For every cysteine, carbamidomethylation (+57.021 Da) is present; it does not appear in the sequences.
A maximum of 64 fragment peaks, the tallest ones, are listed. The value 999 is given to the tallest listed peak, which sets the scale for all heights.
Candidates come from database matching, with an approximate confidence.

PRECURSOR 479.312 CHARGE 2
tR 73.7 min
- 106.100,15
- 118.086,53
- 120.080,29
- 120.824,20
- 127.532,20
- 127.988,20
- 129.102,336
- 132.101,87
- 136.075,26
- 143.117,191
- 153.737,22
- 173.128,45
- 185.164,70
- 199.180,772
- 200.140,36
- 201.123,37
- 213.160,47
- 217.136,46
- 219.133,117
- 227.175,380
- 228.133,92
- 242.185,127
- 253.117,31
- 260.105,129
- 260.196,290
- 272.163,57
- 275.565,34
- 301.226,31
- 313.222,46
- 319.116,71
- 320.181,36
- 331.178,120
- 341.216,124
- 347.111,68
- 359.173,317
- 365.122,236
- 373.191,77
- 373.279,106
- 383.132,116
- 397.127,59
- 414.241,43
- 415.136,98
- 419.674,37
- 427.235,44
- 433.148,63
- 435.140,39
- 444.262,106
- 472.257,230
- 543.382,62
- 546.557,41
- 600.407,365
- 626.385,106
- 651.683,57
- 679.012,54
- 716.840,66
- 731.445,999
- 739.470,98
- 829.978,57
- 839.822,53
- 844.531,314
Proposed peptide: ILMGAVIKI
Assignment confidence: 0.99
Mods: none
Calculated mass: 956.6093 Da
Intensity explained: 58%
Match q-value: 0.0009
Matched peaks: 132.101 = y1 | 185.164 = int. VI-CO | 199.180 = a2 | 213.160 = int. VI | 227.175 = b2 | 228.133 = int. GAV | 242.185 = y2-H2O | 260.105 = int. MGA | 260.196 = y2 | 341.216 = int. GAVI | 359.173 = int. MGAV | 373.191 = int. LMGA | 373.279 = y3 | 543.382 = y5 | 600.407 = y6 | 731.445 = y7 | 844.531 = y8

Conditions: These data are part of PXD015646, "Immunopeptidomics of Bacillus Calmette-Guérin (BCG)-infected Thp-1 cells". Recorded for this sample: organism: Homo sapiens infected with Mycobacterium bovis BCG; strain: THP-1; material: macrophage-like cells (PMA-differentiated); treatment: infection with BCG-GFP; extract: HLA class I-bound peptides (W6/32 immunoprecipitation); fraction: pooled odd HPLC fractions. The samples were not digested with a protease. The experiment used Orbitrap Fusion Lumos as its mass spectrometer.